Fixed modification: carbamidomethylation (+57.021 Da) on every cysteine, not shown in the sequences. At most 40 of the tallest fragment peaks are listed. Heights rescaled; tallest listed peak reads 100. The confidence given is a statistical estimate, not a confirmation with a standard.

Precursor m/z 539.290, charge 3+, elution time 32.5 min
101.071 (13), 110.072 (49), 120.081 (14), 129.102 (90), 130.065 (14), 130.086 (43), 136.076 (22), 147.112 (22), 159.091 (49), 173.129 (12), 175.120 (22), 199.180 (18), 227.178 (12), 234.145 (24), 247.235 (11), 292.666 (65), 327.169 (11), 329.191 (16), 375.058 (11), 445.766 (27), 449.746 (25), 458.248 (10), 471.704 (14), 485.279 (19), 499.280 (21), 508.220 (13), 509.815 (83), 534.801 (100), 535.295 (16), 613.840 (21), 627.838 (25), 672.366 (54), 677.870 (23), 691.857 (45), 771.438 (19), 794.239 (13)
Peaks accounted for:
* 101.071 = Imm-Q
* 129.102 = y1-H2O
* 130.086 = y1-NH3
* 147.112 = y1
* 159.091 = Imm-W
* 234.145 = y2
* 292.666 = b5^2+
* 449.746 = b8^2+
* 499.280 = b9^2+
* 534.801 = b10^2+
* 627.838 = b11^2+
Proposed peptides:
* RRGVDVSQVAWQSK (90%)
Elemental formula: C69H114N24O21 | Explained intensity: 46% | Backbone bonds with an ion: 7 of 13 | Protein match: Ketohexokinase (KHK, P50053) | Precursor neutral mass: 1614.848 Da | Order not shown by the fragments: R1-D5, V6-Q8

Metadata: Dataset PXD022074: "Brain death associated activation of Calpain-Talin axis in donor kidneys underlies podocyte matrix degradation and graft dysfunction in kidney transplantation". In terms of species, the sample is from Homo sapiens. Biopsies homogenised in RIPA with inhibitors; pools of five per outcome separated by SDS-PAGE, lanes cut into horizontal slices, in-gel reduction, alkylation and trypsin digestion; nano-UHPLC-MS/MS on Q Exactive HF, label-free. Sample details: run type: fraction series; material: kidney cortex biopsy, pooled; fraction: gel slice 17. The digest was prepared with trypsin. Source instrument: Q Exactive HF.